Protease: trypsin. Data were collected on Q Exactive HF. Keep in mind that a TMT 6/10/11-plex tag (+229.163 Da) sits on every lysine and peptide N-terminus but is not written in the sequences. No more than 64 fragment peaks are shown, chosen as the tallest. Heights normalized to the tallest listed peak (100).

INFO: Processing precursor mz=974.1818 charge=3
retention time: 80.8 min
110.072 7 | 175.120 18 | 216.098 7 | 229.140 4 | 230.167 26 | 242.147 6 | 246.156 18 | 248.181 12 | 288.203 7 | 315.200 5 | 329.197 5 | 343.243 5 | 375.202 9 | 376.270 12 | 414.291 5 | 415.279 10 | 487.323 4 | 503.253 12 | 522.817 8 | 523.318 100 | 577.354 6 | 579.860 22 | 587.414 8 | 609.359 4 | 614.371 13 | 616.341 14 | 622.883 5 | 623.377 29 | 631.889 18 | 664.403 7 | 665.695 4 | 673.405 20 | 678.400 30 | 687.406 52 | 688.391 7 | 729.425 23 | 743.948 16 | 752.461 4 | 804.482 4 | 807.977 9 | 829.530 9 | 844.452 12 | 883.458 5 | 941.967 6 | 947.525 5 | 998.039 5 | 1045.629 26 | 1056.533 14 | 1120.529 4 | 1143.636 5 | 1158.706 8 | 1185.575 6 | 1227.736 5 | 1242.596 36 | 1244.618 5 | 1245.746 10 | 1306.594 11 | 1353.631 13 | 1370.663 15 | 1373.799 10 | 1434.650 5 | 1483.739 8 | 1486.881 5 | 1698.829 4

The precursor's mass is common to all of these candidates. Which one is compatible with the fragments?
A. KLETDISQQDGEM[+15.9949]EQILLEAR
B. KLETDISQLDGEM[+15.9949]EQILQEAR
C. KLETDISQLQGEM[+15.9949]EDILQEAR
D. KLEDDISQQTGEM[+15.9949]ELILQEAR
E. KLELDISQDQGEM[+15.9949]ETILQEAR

Answer: C, KLETDISQLQGEM[+15.9949]EDILQEAR. b and y ions that find a matching peak: 12 for A, 18 for B, 22 for C, 7 for D and 7 for E.

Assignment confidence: 99%
Annotation: 175.120: y1 | 246.156: y2 | 375.202: y3 | 503.253: y4 | 616.341: y5 | 729.425: y6 | 844.452: y7 | 1120.529: y9 | 1306.594: y11 | 1434.650: y12 | 415.279: b3++ | 1045.629: b5 | 523.318: b5++ | 1158.706: b6 | 579.860: b6++ | 1245.746: b7 | 623.377: b7++ | 1373.799: b8 | 687.406: b8++ | 1486.881: b9 | 743.948: b9++ | 807.977: b10++ | 1056.533: y9-CH4SO | 1185.575: y10-CH4SO | 1242.596: y11-CH4SO | 1370.663: y12-CH4SO | 1483.739: y13-CH4SO | 1698.829: y15-CH4SO | 1227.736: b7-H2O | 614.371: b7-H2O++ | 678.400: b8-H2O++ | 216.098: internal-SQ